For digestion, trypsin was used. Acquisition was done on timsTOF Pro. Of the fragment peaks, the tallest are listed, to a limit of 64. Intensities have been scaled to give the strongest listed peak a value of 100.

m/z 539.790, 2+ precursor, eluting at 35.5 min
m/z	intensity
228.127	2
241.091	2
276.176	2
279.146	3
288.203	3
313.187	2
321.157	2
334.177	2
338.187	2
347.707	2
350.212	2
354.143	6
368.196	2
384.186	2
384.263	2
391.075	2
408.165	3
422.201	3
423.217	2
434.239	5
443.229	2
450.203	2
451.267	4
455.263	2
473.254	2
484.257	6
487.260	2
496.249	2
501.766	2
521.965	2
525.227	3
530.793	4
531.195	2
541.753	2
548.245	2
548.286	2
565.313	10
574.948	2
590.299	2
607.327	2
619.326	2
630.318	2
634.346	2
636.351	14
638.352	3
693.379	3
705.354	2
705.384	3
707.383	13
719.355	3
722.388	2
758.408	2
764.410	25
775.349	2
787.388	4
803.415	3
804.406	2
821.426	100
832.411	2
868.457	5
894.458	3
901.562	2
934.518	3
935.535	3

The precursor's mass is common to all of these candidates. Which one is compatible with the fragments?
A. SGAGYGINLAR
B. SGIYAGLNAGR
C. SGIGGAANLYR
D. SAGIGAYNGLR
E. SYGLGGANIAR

C
Matched b and y ions per candidate: 1 for A, 2 for B, 9 for C, 2 for D and 0 for E.

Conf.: almost certain
Matched peaks: 338.19 (y2); 451.27 (y3); 565.31 (y4); 636.35 (y5); 707.38 (y6); 764.41 (y7); 821.43 (y8); 934.52 (y9); 443.23 (b6); 321.16 (y2-NH3); 434.24 (y3-NH3); 548.29 (y4-NH3); 619.33 (y5-NH3); 804.41 (y8-NH3); 496.25 (b7-H2O); 530.79 (precursor-H2O 2+)